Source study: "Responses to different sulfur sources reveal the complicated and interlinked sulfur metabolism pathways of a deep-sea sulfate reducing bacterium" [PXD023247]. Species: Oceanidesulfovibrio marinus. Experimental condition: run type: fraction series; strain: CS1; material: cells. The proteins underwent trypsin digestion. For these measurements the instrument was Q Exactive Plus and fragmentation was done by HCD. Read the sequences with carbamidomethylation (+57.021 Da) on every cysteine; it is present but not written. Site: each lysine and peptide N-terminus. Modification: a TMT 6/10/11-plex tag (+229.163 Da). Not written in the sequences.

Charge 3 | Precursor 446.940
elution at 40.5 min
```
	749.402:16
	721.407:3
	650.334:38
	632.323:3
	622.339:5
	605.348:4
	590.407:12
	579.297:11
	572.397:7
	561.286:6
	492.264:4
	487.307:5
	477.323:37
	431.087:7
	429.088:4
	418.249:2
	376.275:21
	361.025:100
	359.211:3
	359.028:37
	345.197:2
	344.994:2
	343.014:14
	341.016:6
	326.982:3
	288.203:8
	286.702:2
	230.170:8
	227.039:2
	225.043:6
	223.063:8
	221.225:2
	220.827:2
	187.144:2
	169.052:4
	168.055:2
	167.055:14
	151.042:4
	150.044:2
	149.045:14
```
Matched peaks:
230.170,intact tag
286.702,y3-18^2
345.197,b1
376.275,y1
477.323,y2
492.264,b2
561.286,b3-18
572.397,y3-18
579.297,b3
590.407,y3
622.339,a4
632.323,b4-18
650.334,b4
721.407,a5
749.402,b5
Best hit: DFSAVLTK
Confidence: 99%
Cleavages seen: 7 of 7 | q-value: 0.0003 | Source protein: Branched-chain amino acid ABC transporter substrate-binding protein (DQK91_04950, A0A6P1ZNW6) | Taxon: Oceanidesulfovibrio marinus | Measured neutral mass: 1337.798 Da